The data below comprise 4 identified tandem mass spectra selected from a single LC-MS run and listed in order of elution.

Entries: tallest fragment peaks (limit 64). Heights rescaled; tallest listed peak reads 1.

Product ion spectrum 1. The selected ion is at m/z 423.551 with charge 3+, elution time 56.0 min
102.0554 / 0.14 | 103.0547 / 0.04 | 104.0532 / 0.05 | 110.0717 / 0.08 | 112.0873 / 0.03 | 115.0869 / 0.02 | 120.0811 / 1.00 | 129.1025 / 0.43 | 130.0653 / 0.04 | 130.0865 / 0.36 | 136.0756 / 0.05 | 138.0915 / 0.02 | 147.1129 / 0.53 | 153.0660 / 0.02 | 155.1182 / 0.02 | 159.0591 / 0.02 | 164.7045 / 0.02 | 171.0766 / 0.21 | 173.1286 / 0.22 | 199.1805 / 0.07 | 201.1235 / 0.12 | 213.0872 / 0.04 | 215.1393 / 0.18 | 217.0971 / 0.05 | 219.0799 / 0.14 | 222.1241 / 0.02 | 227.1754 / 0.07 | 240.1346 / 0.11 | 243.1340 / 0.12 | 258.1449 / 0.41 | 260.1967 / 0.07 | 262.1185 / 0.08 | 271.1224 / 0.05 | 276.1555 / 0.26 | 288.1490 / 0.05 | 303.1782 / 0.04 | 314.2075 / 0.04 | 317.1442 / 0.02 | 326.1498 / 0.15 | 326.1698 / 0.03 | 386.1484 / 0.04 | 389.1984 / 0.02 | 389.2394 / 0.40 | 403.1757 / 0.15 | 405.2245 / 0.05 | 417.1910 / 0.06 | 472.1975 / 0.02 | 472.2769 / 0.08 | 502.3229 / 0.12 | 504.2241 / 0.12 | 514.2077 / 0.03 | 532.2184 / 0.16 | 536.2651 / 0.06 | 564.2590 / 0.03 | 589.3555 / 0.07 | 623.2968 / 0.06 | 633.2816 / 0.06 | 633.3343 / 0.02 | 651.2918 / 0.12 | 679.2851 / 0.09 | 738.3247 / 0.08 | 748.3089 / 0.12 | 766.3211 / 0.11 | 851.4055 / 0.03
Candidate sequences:
1) DMREFSILEK picked at isotope +1 (99%)
Explained intensity: 79%
Source protein: Proliferation marker protein Ki-67 (Mki67, E9PVX6)
Observed mass: 1267.631 Da (M+1 peak)
Ions assigned:
102.0554 / 0.14 "Imm-E" | 103.0547 / 0.04 "n/a" | 104.0532 / 0.05 "Imm-M" | 110.0717 / 0.08 "n/a" | 112.0873 / 0.03 "Imm-R-NH3" | 115.0869 / 0.02 "n/a" | 120.0811 / 1.00 "Imm-F" | 129.1025 / 0.43 "y1-H2O" | 130.0653 / 0.04 "n/a" | 130.0865 / 0.36 "y1-NH3" | 136.0756 / 0.05 "n/a" | 138.0915 / 0.02 "n/a" | 147.1129 / 0.53 "y1" | 153.0660 / 0.02 "n/a" | 155.1182 / 0.02 "n/a" | 159.0591 / 0.02 "n/a" | 164.7045 / 0.02 "n/a" | 171.0766 / 0.21 "n/a" | 173.1286 / 0.22 "int SI-CO" | 199.1805 / 0.07 "int IL-CO" | 201.1235 / 0.12 "int SI" | 213.0872 / 0.04 "n/a" | 215.1393 / 0.18 "int LE-CO" | 217.0971 / 0.05 "n/a" | 219.0799 / 0.14 "a2" | 222.1241 / 0.02 "n/a" | 227.1754 / 0.07 "int IL" | 240.1346 / 0.11 "n/a" | 243.1340 / 0.12 "int LE" | 258.1449 / 0.41 "y2-H2O" | 260.1967 / 0.07 "n/a" | 262.1185 / 0.08 "n/a" | 271.1224 / 0.05 "n/a" | 276.1555 / 0.26 "y2" | 288.1490 / 0.05 "int MR" | 303.1782 / 0.04 "n/a" | 314.2075 / 0.04 "int SIL" | 317.1442 / 0.02 "n/a" | 326.1498 / 0.15 "n/a" | 326.1698 / 0.03 "n/a" | 386.1484 / 0.04 "b3-NH3" | 389.1984 / 0.02 "n/a" | 389.2394 / 0.40 "y3" | 403.1757 / 0.15 "b3" | 405.2245 / 0.05 "n/a" | 417.1910 / 0.06 "int MRE" | 472.1975 / 0.02 "n/a" | 472.2769 / 0.08 "n/a" | 502.3229 / 0.12 "y4" | 504.2241 / 0.12 "a4" | 514.2077 / 0.03 "b4-H2O" | 532.2184 / 0.16 "b4" | 536.2651 / 0.06 "n/a" | 564.2590 / 0.03 "int MREF" | 589.3555 / 0.07 "y5" | 623.2968 / 0.06 "n/a" | 633.2816 / 0.06 "n/a" | 633.3343 / 0.02 "n/a" | 651.2918 / 0.12 "a5" | 679.2851 / 0.09 "b5" | 738.3247 / 0.08 "a6" | 748.3089 / 0.12 "b6-H2O" | 766.3211 / 0.11 "b6" | 851.4055 / 0.03 "n/a"

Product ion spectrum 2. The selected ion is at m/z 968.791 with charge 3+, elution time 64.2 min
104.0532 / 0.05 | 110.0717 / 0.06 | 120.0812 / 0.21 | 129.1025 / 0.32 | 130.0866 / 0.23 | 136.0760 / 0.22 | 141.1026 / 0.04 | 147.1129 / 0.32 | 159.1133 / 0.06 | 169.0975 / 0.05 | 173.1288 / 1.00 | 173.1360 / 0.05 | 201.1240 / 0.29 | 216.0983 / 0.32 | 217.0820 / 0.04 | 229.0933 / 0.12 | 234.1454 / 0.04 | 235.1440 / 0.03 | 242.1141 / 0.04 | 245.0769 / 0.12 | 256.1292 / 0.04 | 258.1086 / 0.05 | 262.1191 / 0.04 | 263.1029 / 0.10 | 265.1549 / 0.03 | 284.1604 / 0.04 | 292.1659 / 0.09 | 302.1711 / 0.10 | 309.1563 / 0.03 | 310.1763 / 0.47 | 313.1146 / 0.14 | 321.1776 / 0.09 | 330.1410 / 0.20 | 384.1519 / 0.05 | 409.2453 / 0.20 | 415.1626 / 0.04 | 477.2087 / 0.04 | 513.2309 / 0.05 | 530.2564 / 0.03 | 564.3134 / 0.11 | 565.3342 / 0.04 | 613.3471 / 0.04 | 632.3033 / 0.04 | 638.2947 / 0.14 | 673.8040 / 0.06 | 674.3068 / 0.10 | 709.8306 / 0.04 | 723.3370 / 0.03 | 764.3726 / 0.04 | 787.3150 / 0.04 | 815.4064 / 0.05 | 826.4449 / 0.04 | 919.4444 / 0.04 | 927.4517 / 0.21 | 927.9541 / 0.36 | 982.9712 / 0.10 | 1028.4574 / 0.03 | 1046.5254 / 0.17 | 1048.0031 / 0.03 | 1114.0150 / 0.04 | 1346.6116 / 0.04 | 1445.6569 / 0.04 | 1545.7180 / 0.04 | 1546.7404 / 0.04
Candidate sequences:
1) SITNNFDEQPASAGGNRMGEGGFGVVYK picked at isotope +2 (85%)
Explained intensity: 76%
Source protein: Interleukin-1 receptor-associated kinase 4 (Irak4, Q8R4K2)
Observed mass: 2903.351 Da (M+2 peak)
Ions assigned:
104.0532 / 0.05 "Imm-M" | 110.0717 / 0.06 "n/a" | 120.0812 / 0.21 "Imm-F" | 129.1025 / 0.32 "y1-H2O" | 130.0866 / 0.23 "y1-NH3" | 136.0760 / 0.22 "Imm-Y" | 141.1026 / 0.04 "int PA-CO" | 147.1129 / 0.32 "y1" | 159.1133 / 0.06 "n/a" | 169.0975 / 0.05 "int PA" | 173.1288 / 1.00 "a2" | 173.1360 / 0.05 "n/a" | 201.1240 / 0.29 "b2" | 216.0983 / 0.32 "int TN" | 217.0820 / 0.04 "int DE-CO" | 229.0933 / 0.12 "int NN" | 234.1454 / 0.04 "n/a" | 235.1440 / 0.03 "n/a" | 242.1141 / 0.04 "n/a" | 245.0769 / 0.12 "int DE" | 256.1292 / 0.04 "int PAS" | 258.1086 / 0.05 "int EQ" | 262.1191 / 0.04 "int NF" | 263.1029 / 0.10 "int FD" | 265.1549 / 0.03 "n/a" | 284.1604 / 0.04 "b3-H2O" | 292.1659 / 0.09 "y2-H2O" | 302.1711 / 0.10 "b3" | 309.1563 / 0.03 "n/a" | 310.1763 / 0.47 "y2" | 313.1146 / 0.14 "n/a" | 321.1776 / 0.09 "n/a" | 330.1410 / 0.20 "int TNN" | 384.1519 / 0.05 "n/a" | 409.2453 / 0.20 "y3" | 415.1626 / 0.04 "n/a" | 477.2087 / 0.04 "int TNNF" | 513.2309 / 0.05 "b5-NH3" | 530.2564 / 0.03 "b5" | 564.3134 / 0.11 "n/a" | 565.3342 / 0.04 "y5" | 613.3471 / 0.04 "n/a" | 632.3033 / 0.04 "n/a" | 638.2947 / 0.14 "n/a" | 673.8040 / 0.06 "n/a" | 674.3068 / 0.10 "n/a" | 709.8306 / 0.04 "n/a" | 723.3370 / 0.03 "n/a" | 764.3726 / 0.04 "y15^2" | 787.3150 / 0.04 "n/a" | 815.4064 / 0.05 "n/a" | 826.4449 / 0.04 "y8" | 919.4444 / 0.04 "n/a" | 927.4517 / 0.21 "y19^2" | 927.9541 / 0.36 "y19^2+i" | 982.9712 / 0.10 "y20-NH3^2" | 1028.4574 / 0.03 "n/a" | 1046.5254 / 0.17 "n/a" | 1048.0031 / 0.03 "n/a" | 1114.0150 / 0.04 "n/a" | 1346.6116 / 0.04 "n/a" | 1445.6569 / 0.04 "n/a" | 1545.7180 / 0.04 "n/a" | 1546.7404 / 0.04 "n/a"

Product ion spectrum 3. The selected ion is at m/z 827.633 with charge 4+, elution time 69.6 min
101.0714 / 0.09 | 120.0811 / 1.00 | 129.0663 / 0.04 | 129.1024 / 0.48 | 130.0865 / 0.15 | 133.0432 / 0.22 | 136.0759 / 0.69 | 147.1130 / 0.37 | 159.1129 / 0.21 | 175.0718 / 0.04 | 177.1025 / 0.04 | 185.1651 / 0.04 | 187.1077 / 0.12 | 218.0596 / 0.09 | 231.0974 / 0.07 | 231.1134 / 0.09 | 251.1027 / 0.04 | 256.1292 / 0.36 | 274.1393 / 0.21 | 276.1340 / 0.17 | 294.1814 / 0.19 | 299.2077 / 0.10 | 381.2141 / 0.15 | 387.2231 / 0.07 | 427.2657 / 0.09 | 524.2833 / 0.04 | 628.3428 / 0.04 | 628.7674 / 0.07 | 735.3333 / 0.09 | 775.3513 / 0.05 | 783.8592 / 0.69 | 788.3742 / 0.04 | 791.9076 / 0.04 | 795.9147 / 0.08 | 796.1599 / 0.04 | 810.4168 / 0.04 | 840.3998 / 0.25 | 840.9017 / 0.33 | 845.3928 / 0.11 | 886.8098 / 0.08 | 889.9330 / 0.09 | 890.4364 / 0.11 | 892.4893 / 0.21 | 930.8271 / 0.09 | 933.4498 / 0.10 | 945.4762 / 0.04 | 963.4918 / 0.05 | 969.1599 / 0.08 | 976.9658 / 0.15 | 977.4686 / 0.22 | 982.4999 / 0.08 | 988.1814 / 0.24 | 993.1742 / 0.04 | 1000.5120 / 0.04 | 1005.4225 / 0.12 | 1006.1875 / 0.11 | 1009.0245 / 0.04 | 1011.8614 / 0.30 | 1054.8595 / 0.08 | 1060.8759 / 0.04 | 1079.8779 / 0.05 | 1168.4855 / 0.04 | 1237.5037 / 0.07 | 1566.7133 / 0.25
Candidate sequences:
1) KAVQNSC(+57.02)GC(+57.02)YSVSSVLPGC(+57.02)AERWNSGASFK picked at isotope +1 (99%)
Explained intensity: 77%
Observed mass: 3306.503 Da (M+1 peak)
Ions assigned:
101.0714 / 0.09 "Imm-Q" | 120.0811 / 1.00 "Imm-F" | 129.0663 / 0.04 "int GA" | 129.1024 / 0.48 "y1-H2O" | 130.0865 / 0.15 "y1-NH3" | 133.0432 / 0.22 "Imm-C(cam)" | 136.0759 / 0.69 "Imm-Y" | 147.1130 / 0.37 "y1" | 159.1129 / 0.21 "int SV-CO" | 175.0718 / 0.04 "int SS" | 177.1025 / 0.04 "n/a" | 185.1651 / 0.04 "n/a" | 187.1077 / 0.12 "int SV" | 218.0596 / 0.09 "int C(+57.02)G" | 231.0974 / 0.07 "n/a" | 231.1134 / 0.09 "n/a" | 251.1027 / 0.04 "int YS" | 256.1292 / 0.36 "int SVS-H2O" | 274.1393 / 0.21 "int SVS" | 276.1340 / 0.17 "n/a" | 294.1814 / 0.19 "y2" | 299.2077 / 0.10 "b3" | 381.2141 / 0.15 "y3" | 387.2231 / 0.07 "int SSVL" | 427.2657 / 0.09 "b4" | 524.2833 / 0.04 "b5-NH3" | 628.3428 / 0.04 "b6" | 628.7674 / 0.07 "n/a" | 735.3333 / 0.09 "y13^2" | 775.3513 / 0.05 "y14-NH3^2" | 783.8592 / 0.69 "y14^2" | 788.3742 / 0.04 "b7" | 791.9076 / 0.04 "n/a" | 795.9147 / 0.08 "n/a" | 796.1599 / 0.04 "n/a" | 810.4168 / 0.04 "n/a" | 840.3998 / 0.25 "y15^2" | 840.9017 / 0.33 "y15^2+i" | 845.3928 / 0.11 "b8" | 886.8098 / 0.08 "n/a" | 889.9330 / 0.09 "y16^2" | 890.4364 / 0.11 "y16^2+i" | 892.4893 / 0.21 "n/a" | 930.8271 / 0.09 "n/a" | 933.4498 / 0.10 "y17^2" | 945.4762 / 0.04 "n/a" | 963.4918 / 0.05 "n/a" | 969.1599 / 0.08 "n/a" | 976.9658 / 0.15 "y18^2" | 977.4686 / 0.22 "y18^2+i" | 982.4999 / 0.08 "n/a" | 988.1814 / 0.24 "n/a" | 993.1742 / 0.04 "n/a" | 1000.5120 / 0.04 "n/a" | 1005.4225 / 0.12 "b9" | 1006.1875 / 0.11 "n/a" | 1009.0245 / 0.04 "n/a" | 1011.8614 / 0.30 "n/a" | 1054.8595 / 0.08 "n/a" | 1060.8759 / 0.04 "n/a" | 1079.8779 / 0.05 "n/a" | 1168.4855 / 0.04 "b10" | 1237.5037 / 0.07 "b11-H2O" | 1566.7133 / 0.25 "y14"

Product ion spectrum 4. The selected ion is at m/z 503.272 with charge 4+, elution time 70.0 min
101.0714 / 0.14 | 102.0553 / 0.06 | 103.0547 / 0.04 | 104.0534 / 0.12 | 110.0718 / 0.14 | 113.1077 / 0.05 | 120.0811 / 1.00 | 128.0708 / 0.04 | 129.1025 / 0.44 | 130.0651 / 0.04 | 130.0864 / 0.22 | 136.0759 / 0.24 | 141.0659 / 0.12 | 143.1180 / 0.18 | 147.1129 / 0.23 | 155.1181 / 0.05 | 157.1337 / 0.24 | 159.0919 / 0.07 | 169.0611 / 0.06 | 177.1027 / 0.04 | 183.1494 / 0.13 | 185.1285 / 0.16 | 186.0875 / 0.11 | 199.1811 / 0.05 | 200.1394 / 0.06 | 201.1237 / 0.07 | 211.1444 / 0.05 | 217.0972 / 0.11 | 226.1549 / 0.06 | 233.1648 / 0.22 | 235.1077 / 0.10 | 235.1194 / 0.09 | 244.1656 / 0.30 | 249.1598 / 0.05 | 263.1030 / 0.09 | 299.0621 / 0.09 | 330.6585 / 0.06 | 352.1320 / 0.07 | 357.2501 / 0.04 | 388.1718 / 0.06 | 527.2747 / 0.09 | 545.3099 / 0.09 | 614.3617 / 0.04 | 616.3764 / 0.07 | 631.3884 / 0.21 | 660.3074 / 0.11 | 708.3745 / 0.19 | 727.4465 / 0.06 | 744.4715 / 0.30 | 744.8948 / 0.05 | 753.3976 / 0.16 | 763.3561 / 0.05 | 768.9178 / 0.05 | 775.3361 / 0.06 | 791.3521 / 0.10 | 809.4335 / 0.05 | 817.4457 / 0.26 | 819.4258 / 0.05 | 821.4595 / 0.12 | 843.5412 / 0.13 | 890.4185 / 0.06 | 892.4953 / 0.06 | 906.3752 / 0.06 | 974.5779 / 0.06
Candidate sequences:
1) IFDPDRYQMVISRLQK picked at isotope +1 (90%)
Explained intensity: 52%
Source protein: EPM2A-interacting protein 1 (Epm2aip1, Q8VEH5)
Observed mass: 2009.059 Da (M+1 peak)
Ions assigned:
101.0714 / 0.14 "Imm-Q" | 102.0553 / 0.06 "n/a" | 103.0547 / 0.04 "n/a" | 104.0534 / 0.12 "Imm-M" | 110.0718 / 0.14 "n/a" | 113.1077 / 0.05 "n/a" | 120.0811 / 1.00 "Imm-F" | 128.0708 / 0.04 "n/a" | 129.1025 / 0.44 "y1-H2O" | 130.0651 / 0.04 "n/a" | 130.0864 / 0.22 "y1-NH3" | 136.0759 / 0.24 "Imm-Y" | 141.0659 / 0.12 "n/a" | 143.1180 / 0.18 "n/a" | 147.1129 / 0.23 "y1" | 155.1181 / 0.05 "n/a" | 157.1337 / 0.24 "n/a" | 159.0919 / 0.07 "n/a" | 169.0611 / 0.06 "n/a" | 177.1027 / 0.04 "n/a" | 183.1494 / 0.13 "n/a" | 185.1285 / 0.16 "n/a" | 186.0875 / 0.11 "n/a" | 199.1811 / 0.05 "n/a" | 200.1394 / 0.06 "n/a" | 201.1237 / 0.07 "int IS" | 211.1444 / 0.05 "n/a" | 217.0972 / 0.11 "n/a" | 226.1549 / 0.06 "n/a" | 233.1648 / 0.22 "a2" | 235.1077 / 0.10 "int FD-CO" | 235.1194 / 0.09 "n/a" | 244.1656 / 0.30 "n/a" | 249.1598 / 0.05 "n/a" | 263.1030 / 0.09 "int FD" | 299.0621 / 0.09 "n/a" | 330.6585 / 0.06 "n/a" | 352.1320 / 0.07 "n/a" | 357.2501 / 0.04 "n/a" | 388.1718 / 0.06 "n/a" | 527.2747 / 0.09 "n/a" | 545.3099 / 0.09 "n/a" | 614.3617 / 0.04 "y5-NH3" | 616.3764 / 0.07 "n/a" | 631.3884 / 0.21 "y5" | 660.3074 / 0.11 "int PDRYQ" | 708.3745 / 0.19 "n/a" | 727.4465 / 0.06 "y6-NH3" | 744.4715 / 0.30 "y6" | 744.8948 / 0.05 "n/a" | 753.3976 / 0.16 "n/a" | 763.3561 / 0.05 "n/a" | 768.9178 / 0.05 "y12^2" | 775.3361 / 0.06 "n/a" | 791.3521 / 0.10 "int PDRYQM" | 809.4335 / 0.05 "n/a" | 817.4457 / 0.26 "y13^2" | 819.4258 / 0.05 "n/a" | 821.4595 / 0.12 "n/a" | 843.5412 / 0.13 "y7" | 890.4185 / 0.06 "n/a" | 892.4953 / 0.06 "n/a" | 906.3752 / 0.06 "n/a" | 974.5779 / 0.06 "y8"

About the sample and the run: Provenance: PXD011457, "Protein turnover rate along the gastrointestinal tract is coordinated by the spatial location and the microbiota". Organism: Mus musculus. Sample conditions: fraction: SAX fraction pH 3. Proteolysis: trypsin. The fragmentation method was HCD.